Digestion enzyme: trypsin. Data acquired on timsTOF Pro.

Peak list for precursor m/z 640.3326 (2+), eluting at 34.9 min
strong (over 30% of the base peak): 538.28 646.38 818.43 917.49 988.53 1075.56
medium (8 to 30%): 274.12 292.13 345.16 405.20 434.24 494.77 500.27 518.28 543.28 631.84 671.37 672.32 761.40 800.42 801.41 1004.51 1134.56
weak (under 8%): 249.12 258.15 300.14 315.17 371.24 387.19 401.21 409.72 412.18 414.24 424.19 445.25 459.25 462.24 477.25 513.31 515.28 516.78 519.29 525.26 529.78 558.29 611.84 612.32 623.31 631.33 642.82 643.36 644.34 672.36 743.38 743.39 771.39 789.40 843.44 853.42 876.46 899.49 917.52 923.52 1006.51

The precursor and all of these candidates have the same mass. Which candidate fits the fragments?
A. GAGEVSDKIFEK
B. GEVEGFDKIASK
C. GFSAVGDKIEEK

C, which is GFSAVGDKIEEK. Series b and y, matched ions: 1 for A, 0 for B and 15 for C.

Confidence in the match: 99%
Annotation: 405.20 y3 | 518.28 y4 | 646.38 y5 | 761.40 y6 | 818.43 y7 | 409.72 y7(2+) | 917.49 y8 | 459.25 y8(2+) | 988.53 y9 | 494.77 y9(2+) | 1075.56 y10 | 538.28 y10(2+) | 292.13 b3 | 462.24 b5 | 1004.51 b10 | 258.15 y2-H2O | 387.19 y3-H2O | 500.27 y4-H2O | 743.39 y6-H2O | 800.42 y7-H2O | 801.41 y7-NH3 | 401.21 y7-NH3(2+) | 899.49 y8-H2O | 274.12 b3-H2O | 345.16 b4-H2O | 434.24 a5 | 631.33 parent-H2O(2+) | 315.17 SAVG internal